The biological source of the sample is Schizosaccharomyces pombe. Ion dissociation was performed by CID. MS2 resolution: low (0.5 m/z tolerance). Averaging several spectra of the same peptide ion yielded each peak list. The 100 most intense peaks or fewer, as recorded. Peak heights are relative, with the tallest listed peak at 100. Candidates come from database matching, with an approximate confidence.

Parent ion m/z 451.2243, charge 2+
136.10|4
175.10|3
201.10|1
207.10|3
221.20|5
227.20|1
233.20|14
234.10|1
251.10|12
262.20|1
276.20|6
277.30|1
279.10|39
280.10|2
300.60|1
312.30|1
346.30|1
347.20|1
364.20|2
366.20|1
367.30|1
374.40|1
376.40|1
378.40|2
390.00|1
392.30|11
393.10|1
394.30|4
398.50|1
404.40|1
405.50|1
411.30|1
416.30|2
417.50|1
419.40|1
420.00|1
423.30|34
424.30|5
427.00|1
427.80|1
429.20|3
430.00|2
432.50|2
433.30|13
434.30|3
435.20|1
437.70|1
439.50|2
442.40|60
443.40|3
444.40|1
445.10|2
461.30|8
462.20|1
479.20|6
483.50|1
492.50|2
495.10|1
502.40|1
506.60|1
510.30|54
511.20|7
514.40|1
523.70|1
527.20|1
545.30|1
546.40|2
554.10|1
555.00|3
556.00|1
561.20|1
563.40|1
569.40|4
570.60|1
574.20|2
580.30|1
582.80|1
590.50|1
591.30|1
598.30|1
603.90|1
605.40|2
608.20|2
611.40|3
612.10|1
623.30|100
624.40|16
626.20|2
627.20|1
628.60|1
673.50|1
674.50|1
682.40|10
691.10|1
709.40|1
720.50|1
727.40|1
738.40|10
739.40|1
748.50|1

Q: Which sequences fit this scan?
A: YDLSFTR [secure]

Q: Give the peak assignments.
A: 175.10: y1, 276.20: y2, 423.30: y3, 510.30: y4, 623.30: y5, 738.40: y6, 279.10: b2, 392.30: b3, 479.20: b4, 626.20: b5, 605.40: y5-H2O, 461.30: b4-H2O, 251.10: a2, 442.40: prec-H2O++, 393.10: b3 13C, 424.30: y3 13C, 462.20: b4-H2O 13C, 511.20: y4 13C, 624.40: y5 13C, 627.20: b5 13C, 739.40: y6 13C

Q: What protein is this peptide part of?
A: UPF0674 endoplasmic reticulum membrane protein C2G5.01 (SPBC2G5.01, O94280), residues 198 to 204.

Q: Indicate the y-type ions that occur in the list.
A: y1, y2, y3, y4, y5 and y6.